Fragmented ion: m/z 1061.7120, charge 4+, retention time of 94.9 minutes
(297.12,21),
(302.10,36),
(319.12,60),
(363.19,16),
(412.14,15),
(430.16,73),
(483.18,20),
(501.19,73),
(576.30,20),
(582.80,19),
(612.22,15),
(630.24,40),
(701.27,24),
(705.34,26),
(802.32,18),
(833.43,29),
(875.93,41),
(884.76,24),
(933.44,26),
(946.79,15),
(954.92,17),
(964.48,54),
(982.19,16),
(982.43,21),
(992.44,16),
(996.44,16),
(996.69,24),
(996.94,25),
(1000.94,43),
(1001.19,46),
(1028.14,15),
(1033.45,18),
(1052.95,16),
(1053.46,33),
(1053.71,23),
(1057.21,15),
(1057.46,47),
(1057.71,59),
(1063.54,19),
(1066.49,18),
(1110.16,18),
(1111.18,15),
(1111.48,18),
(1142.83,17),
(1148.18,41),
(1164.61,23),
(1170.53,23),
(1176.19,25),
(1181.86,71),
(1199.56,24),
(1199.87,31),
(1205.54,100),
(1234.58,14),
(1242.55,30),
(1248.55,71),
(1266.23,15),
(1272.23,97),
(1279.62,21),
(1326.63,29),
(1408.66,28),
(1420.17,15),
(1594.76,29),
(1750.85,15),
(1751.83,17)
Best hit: DEGQAEATNMDEDADGKKEQTDDGVSVEDTVMKENVESK
Estimated probability: 99%
Chemical formula: C168H271N47O77S2
Monoisotopic mass: 4242.8176 Da
Precursor mass error: +0.3 ppm
Intensity explained: 68%
Cleavages seen: 23 of 38
Precursor neutral mass: 4242.819 Da
Order not shown by the fragments: D1-G3, E12-D13, A14-D15, G16-D22, G24-V25, S26-V27, N35-V36, E37-K39
Annotated peaks: 302.10: b3, 363.19: y3, 412.14: b4-H2O, 430.16: b4, 483.18: b5-H2O, 501.19: b5, 576.30: y5, 582.80: y10(2+), 612.22: b6-H2O, 630.24: b6, 701.27: b7, 705.34: y6, 802.32: b8, 833.43: y7, 875.93: y16(2+), 884.76: y24(3+), 933.44: y17(2+), 946.79: y26(3+), 964.48: y8, 982.43: y18-NH3(2+), 1028.14: y28(3+), 1057.21: precursor-H2O(4+), 1057.46: precursor-NH3(4+), 1057.71: precursor-NH3(4+) iso1, 1063.54: y9, 1066.49: y29(3+), 1110.16: y30(3+), 1148.18: y31(3+), 1164.61: y10, 1181.86: y32(3+), 1205.54: y33(3+), 1248.55: y34(3+), 1272.23: y35(3+), 1279.62: y11, 1326.63: y24(2+), 1408.66: y12, 1594.76: y14, 1750.85: y16

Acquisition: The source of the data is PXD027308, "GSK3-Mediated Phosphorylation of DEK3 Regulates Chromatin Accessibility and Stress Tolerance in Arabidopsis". Organism of origin: Arabidopsis thaliana. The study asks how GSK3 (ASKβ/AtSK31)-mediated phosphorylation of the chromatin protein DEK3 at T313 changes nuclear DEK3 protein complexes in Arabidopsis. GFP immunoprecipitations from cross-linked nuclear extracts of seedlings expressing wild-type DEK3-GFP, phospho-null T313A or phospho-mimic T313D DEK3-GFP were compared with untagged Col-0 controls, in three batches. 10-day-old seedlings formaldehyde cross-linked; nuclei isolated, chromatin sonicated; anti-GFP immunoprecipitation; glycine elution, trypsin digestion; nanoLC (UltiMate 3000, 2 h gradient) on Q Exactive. Conditions of this sample: material: seedling nuclei; time: 10 days old; genotype: DEK3-GFP wild type; treatment: GFP immunoprecipitation; extract: anti-GFP pull-down of cross-linked nuclear extract. Peptides were generated by digestion with trypsin. Note that the data were acquired on Q Exactive with HCD fragmentation.